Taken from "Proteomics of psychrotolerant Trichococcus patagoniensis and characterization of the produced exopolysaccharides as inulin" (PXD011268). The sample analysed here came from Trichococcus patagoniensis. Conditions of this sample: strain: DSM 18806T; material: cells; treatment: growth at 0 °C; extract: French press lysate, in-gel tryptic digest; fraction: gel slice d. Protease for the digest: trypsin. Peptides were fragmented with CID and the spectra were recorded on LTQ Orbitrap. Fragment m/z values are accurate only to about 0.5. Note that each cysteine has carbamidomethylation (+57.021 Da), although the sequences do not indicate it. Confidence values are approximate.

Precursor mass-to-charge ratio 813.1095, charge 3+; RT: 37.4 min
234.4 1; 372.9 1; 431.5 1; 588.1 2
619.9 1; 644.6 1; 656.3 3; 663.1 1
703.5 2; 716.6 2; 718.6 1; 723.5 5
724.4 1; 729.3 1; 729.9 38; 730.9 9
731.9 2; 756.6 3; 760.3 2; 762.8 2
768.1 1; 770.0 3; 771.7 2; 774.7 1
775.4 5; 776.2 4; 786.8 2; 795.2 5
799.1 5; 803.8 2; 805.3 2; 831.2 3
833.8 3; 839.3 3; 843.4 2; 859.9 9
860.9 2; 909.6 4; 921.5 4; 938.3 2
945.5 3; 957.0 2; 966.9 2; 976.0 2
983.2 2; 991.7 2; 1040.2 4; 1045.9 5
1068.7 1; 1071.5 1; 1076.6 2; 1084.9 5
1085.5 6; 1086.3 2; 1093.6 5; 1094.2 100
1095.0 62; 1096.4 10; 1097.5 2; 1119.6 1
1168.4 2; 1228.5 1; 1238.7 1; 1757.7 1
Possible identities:
#1 IHPGTNVGIGGDDTLFAKVDGVVR, probability 0.99
Molecular formula: C107H173N31O34 | Intensity explained: 44% | Bonds covered: 6 of 23 | Protein: Large ribosomal subunit protein bL27 (rpmA, A0A2T5IR69) | Location: 53-76 | Measured neutral mass: 2436.307 Da
Peaks accounted for: y22^3+ 729.9, b17^2+ 833.8, y8 843.4, y17^2+ 859.9, y18^2+ 909.6, y21^2+ 1045.9, y22^2+ 1094.2